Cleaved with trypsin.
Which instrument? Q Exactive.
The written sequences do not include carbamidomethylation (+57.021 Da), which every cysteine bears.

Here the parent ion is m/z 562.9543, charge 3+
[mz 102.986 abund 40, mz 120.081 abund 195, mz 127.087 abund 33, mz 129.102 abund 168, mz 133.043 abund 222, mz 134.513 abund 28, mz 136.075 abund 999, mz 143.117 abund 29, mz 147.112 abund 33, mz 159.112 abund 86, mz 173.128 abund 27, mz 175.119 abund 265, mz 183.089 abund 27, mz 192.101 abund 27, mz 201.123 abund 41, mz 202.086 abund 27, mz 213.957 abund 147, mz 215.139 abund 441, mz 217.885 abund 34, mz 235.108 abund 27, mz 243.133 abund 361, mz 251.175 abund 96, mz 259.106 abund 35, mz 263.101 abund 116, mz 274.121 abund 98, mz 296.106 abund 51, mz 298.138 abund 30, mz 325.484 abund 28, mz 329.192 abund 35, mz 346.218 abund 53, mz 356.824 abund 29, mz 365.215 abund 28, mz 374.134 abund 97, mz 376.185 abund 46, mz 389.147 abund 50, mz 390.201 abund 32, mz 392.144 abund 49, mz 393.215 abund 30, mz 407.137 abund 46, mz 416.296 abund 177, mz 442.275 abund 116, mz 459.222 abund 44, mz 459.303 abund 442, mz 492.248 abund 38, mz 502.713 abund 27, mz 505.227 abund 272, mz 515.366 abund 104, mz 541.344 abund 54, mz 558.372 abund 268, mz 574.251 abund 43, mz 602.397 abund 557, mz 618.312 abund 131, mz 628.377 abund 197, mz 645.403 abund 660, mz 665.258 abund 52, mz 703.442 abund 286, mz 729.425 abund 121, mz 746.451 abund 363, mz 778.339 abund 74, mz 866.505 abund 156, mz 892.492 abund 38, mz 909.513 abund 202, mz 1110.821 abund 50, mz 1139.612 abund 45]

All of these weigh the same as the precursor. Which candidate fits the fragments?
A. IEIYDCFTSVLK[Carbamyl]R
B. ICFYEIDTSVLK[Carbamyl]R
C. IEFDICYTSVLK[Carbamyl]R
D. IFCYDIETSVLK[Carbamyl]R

Answer: C
How many b and y ions match? 7 for A, 7 for B, 12 for C and 6 for D.

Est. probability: 90%
Annotated peaks: 175.12 -> y1 | 346.22 -> y2 | 459.30 -> y3 | 558.37 -> y4 | 645.40 -> y5 | 746.45 -> y6 | 909.51 -> y7 | 243.13 -> b2 | 390.20 -> b3 | 505.23 -> b4 | 618.31 -> b5 | 778.34 -> b6 | 329.19 -> y2-NH3 | 442.28 -> y3-NH3 | 541.34 -> y4-NH3 | 628.38 -> y5-NH3 | 729.43 -> y6-NH3 | 365.22 -> y6-NH3^2 | 892.49 -> y7-NH3 | 215.14 -> a2 | 235.11 -> int FD-CO | 263.10 -> int FD | 274.12 -> int IC | 374.13 -> int EFD-H2O | 376.19 -> int FDI | 389.15 -> int DIC | 392.14 -> int EFD | 120.08 -> immonium F | 133.04 -> immonium C(cam) | 136.08 -> immonium Y